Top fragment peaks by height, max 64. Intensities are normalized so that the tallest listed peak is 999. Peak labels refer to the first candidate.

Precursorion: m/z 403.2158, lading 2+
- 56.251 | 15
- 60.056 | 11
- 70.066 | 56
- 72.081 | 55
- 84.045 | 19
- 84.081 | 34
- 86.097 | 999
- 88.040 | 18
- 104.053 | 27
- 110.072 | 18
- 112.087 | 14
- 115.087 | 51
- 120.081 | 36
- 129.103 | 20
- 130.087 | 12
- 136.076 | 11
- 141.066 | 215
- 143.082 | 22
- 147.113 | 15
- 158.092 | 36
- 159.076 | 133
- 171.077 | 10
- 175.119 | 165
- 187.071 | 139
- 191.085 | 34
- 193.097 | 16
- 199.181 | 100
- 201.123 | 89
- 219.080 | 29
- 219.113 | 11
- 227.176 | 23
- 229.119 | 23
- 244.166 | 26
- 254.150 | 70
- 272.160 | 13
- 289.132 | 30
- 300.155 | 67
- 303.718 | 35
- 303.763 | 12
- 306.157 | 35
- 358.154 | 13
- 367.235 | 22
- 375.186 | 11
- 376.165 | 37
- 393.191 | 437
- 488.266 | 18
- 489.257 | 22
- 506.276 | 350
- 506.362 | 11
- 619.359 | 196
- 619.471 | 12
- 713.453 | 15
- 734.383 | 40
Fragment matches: 175.12: y(1)+, 306.16: y(2)+, 393.19: y(3)+, 506.28: y(4)+, 619.36: y(5)+, 734.38: y(6)+, 187.07: b(2)+, 300.16: b(3)+, 158.09: y(1)-NH3+, 289.13: y(2)-NH3+, 376.17: y(3)-NH3+, 488.27: y(4)-H2O+, 159.08: a(2)+, 272.16: a(3)+, 191.09: SM-CO internal, 199.18: LL-CO internal, 201.12: LS internal, 219.08: SM internal, 227.18: LL internal, 229.12: DL internal, 86.10: imm(L/I), 88.04: imm(D), 104.05: imm(M), 112.09: imm(R-NH3)
Best candidate: ADLLSMR, 99%
Mods: none
Calculated monoisotopic mass: 804.4164 Da
Precursor error: +0.8 ppm
Backbone bonds with an ion: 6 of 6
Protein match: Phenylalanine--tRNA ligase beta subunit (pheT, A0A3F3H4E8)
Position in protein: 184-190
Organism: Fructobacillus tropaeoli
Observed mass: 804.417 Da
Order not fixed by the main ion series: none

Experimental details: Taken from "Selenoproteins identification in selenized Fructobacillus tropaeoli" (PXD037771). The sample was obtained from Fructobacillus tropaeoli. Conditions of this sample: strain: CRL 2034; material: cell-free extract; medium: MRSf; time: 24 h growth; extract: size-exclusion chromatography selenium peak fraction, trypsin digest. Cleavage enzyme: trypsin. Peptides were fragmented with HCD and the spectra were recorded on Q Exactive HF.